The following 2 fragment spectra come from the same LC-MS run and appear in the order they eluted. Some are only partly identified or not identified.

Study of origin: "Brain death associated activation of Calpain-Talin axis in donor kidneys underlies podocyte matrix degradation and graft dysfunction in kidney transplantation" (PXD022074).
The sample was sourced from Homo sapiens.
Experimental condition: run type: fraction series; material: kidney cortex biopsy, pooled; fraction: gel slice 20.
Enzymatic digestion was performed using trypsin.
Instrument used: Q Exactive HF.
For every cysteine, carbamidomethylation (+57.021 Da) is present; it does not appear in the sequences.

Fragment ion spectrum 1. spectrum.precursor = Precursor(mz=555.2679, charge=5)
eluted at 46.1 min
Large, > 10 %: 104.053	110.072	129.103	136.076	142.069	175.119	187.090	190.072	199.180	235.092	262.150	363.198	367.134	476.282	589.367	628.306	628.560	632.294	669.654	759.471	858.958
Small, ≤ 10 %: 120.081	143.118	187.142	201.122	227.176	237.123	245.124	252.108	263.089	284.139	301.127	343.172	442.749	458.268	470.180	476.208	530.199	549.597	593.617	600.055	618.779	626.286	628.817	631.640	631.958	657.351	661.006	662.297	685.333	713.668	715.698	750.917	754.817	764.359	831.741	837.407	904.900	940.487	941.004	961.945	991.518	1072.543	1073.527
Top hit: MMN(deam)GGHYTYSENRVEKDGLILTSR
Conf.: 40%
Fragment annotation: 175.119 [y1] | 262.150 [y2] | 363.198 [y3] | 476.282 [y4] | 589.367 [y5] | 759.471 [y7] | 750.917 [y13++] | 858.958 [y15++] | 940.487 [y16++] | 661.006 [y17+++] | 1072.543 [y18++] | 837.407 [y22+++] | 263.089 [b2] | 245.124 [y2-NH3] | 458.268 [y4-H2O] | 235.092 [a2] | 199.180 [int LI-CO] | 227.176 [int LI] | 252.108 [int GGH] | 301.127 [int HY] | 367.134 [int N(deam)GGH] | 104.053 [imm. M] | 110.072 [imm. H] | 136.076 [imm. Y]

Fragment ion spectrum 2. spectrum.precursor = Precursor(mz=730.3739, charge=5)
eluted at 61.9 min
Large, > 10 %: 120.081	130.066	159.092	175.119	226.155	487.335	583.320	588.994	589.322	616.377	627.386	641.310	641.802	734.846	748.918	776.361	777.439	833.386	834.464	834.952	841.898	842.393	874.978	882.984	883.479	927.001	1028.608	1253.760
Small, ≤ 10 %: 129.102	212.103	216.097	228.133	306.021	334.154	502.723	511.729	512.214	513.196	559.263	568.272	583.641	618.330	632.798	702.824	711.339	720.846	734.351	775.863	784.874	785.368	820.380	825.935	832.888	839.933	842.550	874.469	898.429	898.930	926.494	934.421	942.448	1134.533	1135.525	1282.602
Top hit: FN(deam)GGGHINHSIFWTNLSPNGGGEPKGELLEAIKR
Conf.: 90%
Alternatives: FNGGGHIN(deam)HSIFWTNLSPNGGGEPKGELLEAIKR [5%]
Mods: deamidation on N2
Monoisotopic mass: 3646.8281 Da
Organism: Homo sapiens
Fragment annotation for the first candidate: 175.119 [y1] | 487.335 [y4] | 616.377 [y5] | 842.550 [y7] | 1028.608 [y9] | 1253.760 [y11] | 627.386 [y11++] | 748.918 [y14++] | 777.439 [y15++] | 834.464 [y16++] | 882.984 [y17++] | 588.994 [y17+++] | 926.494 [y18++] | 511.729 [b10++] | 1135.525 [b11] | 568.272 [b11++] | 1282.602 [b12] | 641.802 [b12++] | 734.846 [b13++] | 785.368 [b14++] | 842.393 [b15++] | 898.930 [b16++] | 942.448 [b17++] | 825.935 [y16-NH3++] | 874.469 [y17-NH3++] | 502.723 [b10-H2O++] | 559.263 [b11-H2O++] | 632.798 [b12-H2O++] | 776.361 [b14-H2O++] | 833.386 [b15-H2O++] | 212.103 [int PN] | 216.097 [int TN] | 226.155 [int PK] | 228.133 [int IN] | 334.154 [int FW] | 512.214 [int PNGGGE] | 120.081 [imm. F] | 159.092 [imm. W] | 874.978 [y17-NH3++ 13C] | 927.001 [y18++ 13C]